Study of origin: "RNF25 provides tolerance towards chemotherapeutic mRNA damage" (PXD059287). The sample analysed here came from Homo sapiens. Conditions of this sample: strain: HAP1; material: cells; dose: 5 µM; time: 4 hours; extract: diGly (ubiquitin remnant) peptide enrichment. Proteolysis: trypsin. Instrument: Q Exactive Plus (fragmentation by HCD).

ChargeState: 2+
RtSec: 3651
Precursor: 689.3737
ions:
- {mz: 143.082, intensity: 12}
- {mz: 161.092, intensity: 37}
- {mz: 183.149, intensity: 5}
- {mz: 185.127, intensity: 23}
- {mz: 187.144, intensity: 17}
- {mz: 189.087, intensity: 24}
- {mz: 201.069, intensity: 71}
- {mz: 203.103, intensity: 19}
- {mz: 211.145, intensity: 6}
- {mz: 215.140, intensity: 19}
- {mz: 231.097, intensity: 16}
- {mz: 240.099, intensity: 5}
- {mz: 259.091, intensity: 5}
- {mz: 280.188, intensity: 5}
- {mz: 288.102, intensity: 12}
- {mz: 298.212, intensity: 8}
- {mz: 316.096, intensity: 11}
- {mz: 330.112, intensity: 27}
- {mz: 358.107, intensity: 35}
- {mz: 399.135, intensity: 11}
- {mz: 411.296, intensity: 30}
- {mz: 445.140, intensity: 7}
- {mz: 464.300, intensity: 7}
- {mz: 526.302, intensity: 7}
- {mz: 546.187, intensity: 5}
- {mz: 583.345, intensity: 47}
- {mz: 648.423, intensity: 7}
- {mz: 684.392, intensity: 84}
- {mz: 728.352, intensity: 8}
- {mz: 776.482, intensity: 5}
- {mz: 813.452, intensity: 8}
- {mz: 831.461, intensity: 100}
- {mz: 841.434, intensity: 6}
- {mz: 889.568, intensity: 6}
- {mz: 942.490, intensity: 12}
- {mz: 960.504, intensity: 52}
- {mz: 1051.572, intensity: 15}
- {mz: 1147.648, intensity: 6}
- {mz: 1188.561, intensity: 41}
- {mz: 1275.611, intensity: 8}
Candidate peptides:
1. TEEELQAILEAK(+4)	0.75
Measured neutral mass: 1376.733 Da
Fragment assignments: y4 = 464.300 | y6 +AI = 648.423 | y7 +Q = 776.482 | y8 +L = 889.568 | y10 +EE = 1147.648 | b2 +TE = 231.097 | a2 = 203.103